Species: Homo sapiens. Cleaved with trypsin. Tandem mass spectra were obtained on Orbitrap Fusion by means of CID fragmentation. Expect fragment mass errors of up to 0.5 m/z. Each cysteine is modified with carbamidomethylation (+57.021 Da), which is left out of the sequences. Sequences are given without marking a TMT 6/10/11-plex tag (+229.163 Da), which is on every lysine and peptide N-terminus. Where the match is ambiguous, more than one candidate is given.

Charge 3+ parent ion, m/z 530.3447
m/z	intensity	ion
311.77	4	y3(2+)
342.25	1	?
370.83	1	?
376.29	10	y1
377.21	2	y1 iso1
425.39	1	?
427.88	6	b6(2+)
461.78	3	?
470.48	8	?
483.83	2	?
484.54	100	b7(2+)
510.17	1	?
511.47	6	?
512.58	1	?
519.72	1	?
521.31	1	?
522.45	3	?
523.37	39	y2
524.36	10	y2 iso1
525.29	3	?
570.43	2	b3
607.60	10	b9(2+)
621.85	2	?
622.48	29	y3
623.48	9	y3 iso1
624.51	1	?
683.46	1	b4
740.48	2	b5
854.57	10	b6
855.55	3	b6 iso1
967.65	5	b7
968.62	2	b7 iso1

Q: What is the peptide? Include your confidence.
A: VLQLGNIVFK 99%

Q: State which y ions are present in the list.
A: y1, y2 and y3.